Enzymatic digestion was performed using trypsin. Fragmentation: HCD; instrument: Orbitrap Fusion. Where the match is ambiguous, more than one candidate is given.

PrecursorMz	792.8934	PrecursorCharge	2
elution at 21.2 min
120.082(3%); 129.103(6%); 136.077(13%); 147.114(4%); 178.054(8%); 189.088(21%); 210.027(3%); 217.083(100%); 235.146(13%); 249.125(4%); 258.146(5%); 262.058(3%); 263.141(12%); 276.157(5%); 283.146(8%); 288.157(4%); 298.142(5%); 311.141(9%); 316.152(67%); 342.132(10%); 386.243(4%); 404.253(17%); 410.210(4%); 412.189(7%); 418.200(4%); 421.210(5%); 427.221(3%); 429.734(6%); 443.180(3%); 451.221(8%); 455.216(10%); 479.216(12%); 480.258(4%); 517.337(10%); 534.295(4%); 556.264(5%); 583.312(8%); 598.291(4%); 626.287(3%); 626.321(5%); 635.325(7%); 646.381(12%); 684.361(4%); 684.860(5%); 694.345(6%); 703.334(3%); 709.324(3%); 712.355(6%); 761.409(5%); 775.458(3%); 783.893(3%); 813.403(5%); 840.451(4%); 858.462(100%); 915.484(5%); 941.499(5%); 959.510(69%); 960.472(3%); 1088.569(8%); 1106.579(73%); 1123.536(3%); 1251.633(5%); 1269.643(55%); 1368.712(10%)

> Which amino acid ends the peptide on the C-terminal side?
Residue: lysine (K).

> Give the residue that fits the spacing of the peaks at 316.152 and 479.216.
The difference is 163.064, which corresponds to tyrosine (Y), residue mass 163.063.

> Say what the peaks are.
* 147.11 = y1
* 276.16 = y2
* 404.25 = y3
* 517.34 = y4
* 646.38 = y5
* 761.41 = y6
* 858.46 = y7
* 429.73 = y7 2+
* 959.51 = y8
* 480.26 = y8 2+
* 1106.58 = y9
* 1269.64 = y10
* 635.33 = y10 2+
* 1368.71 = y11
* 684.86 = y11 2+
* 217.08 = b2
* 316.15 = b3
* 479.22 = b4
* 626.29 = b5
* 129.10 = y1-H2O
* 258.15 = y2-H2O
* 386.24 = y3-H2O
* 840.45 = y7-H2O
* 941.50 = y8-H2O
* 1088.57 = y9-H2O
* 1251.63 = y10-H2O
* 626.32 = y10-H2O 2+
* 298.14 = b3-H2O
* 709.32 = b6-H2O
* 189.09 = a2
* 288.16 = a3
* 451.22 = a4
* 598.29 = a5
* 783.89 = precursor-H2O 2+
* 235.15 = int VY-CO
* 249.13 = int FT
* 263.14 = int VY
* 283.15 = int YF-CO
* 311.14 = int YF
* 342.13 = int PDE
* 410.21 = int VYF
* 412.19 = int YFT
* 443.18 = int TPDE
* 455.22 = int PDEI
* 583.31 = int PDEIK
* 712.36 = int PDEIKE
* 120.08 = immonium F
* 136.08 = immonium Y

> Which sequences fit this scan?
SEVYFTPDEIKEK
Match confidence: 99%

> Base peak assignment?
What appears at m/z 217.083 is b2, namely the first 2 residues (SE), charge 1+.

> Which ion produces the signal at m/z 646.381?
That's y5 at m/z 646.381, in other words the last 5 residues (EIKEK), charge 1+.